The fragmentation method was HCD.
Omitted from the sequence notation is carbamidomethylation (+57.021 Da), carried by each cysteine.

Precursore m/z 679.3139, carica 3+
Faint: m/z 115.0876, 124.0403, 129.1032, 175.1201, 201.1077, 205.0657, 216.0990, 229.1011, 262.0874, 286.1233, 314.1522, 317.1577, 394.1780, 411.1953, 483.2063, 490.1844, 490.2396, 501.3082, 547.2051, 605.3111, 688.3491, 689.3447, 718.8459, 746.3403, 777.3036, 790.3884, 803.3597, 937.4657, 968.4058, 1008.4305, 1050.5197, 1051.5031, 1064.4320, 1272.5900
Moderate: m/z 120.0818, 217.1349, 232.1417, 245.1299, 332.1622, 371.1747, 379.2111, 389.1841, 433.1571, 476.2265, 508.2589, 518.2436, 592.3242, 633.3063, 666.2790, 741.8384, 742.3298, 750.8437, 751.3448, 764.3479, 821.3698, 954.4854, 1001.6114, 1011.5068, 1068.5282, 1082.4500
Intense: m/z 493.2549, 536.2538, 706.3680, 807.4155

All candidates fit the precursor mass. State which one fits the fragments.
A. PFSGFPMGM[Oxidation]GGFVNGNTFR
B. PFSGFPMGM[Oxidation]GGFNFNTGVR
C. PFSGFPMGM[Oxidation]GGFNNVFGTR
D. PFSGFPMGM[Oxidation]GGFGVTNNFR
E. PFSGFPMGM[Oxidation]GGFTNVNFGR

Which one? E, PFSGFPMGM[Oxidation]GGFTNVNFGR.

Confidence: 0.99
Fragment assignments:
120.0818 imm F
175.1201 y_1
201.1077 int(PM-CO)
205.0657 int(GM[Oxidation])
216.0990 int(TN)
217.1349 a_2
229.1011 int(PM)
232.1417 y_2
245.1299 b_2
262.0874 int(GM[Oxidation]G)
286.1233 int(PMG)
314.1522 b_3-H2O
332.1622 b_3
371.1747 b_4-H2O
379.2111 y_3
389.1841 b_4
433.1571 int(PMGM[Oxidation])
476.2265 y_4-NH3
490.1844 int(PMGM[Oxidation]G)
493.2549 y_4
508.2589 a_5
518.2436 b_5-H2O
536.2538 b_5
547.2051 int(PMGM[Oxidation]GG)
592.3242 y_5
605.3111 a_6
633.3063 b_6
689.3447 y_6-NH3
706.3680 y_6
718.8459 y_14-CH4SO++
741.8384 y_14-H2O++
742.3298 y_14-NH3++
746.3403 b_7-H2O
750.8437 y_14++
751.3448 y_14++ 13C
764.3479 b_7
790.3884 y_7-NH3
803.3597 b_8-H2O
807.4155 y_7
821.3698 b_8
937.4657 y_8-NH3
954.4854 y_8
968.4058 b_9
1011.5068 y_9
1050.5197 y_10-H2O
1051.5031 y_10-NH3
1064.4320 b_11-H2O
1068.5282 y_10
1082.4500 b_11
1272.5900 y_12